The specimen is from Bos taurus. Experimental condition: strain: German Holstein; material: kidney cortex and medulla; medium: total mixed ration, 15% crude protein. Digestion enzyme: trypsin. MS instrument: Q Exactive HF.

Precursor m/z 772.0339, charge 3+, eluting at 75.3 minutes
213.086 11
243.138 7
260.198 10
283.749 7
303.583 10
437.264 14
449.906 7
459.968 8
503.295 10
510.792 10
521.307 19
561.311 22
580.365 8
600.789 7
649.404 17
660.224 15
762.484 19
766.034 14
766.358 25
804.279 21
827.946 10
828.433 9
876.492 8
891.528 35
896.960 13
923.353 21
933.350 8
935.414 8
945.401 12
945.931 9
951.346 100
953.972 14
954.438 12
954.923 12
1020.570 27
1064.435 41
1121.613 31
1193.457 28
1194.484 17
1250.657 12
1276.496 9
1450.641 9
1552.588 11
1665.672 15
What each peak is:
* 260.198 = y2
* 521.307 = y4
* 649.404 = y5
* 762.484 = y6
* 891.528 = y7
* 1020.570 = y8
* 510.792 = y8(2+)
* 1121.613 = y9
* 561.311 = y9(2+)
* 1250.657 = y10
* 827.946 = y14(2+)
* 953.972 = y16(2+)
* 660.224 = b5
* 804.279 = b7
* 951.346 = b8
* 1064.435 = b9
* 1193.457 = b10
* 1552.588 = b13
* 1665.672 = b14
* 503.295 = y4-18
* 437.264 = y7-18(2+)
* 933.350 = b8-18
* 1276.496 = b11-18
* 945.401 = b16-18(2+)
* 923.353 = a8
* 766.034 = precursor-18(3+)
* 766.358 = precursor-17(3+)
Candidate peptides:
1. (fo)-YDTDHSGFIETEELKNFLK [very likely]
PTMs: formylation on the N-terminus | Elemental formula: C104H152N24O36 | Monoisotopic mass: 2313.0801 Da | Error: -0.1 ppm | Explained intensity: 78% | Backbone bonds with an ion: 12 of 18 | From protein: Calbindin (CALB1, P04467) | Position in protein: 110-128 | Taxon: Bos taurus | Order not shown by the fragments: Y1-T3, D4-H5, S6-G7, N16-F17, L18-K19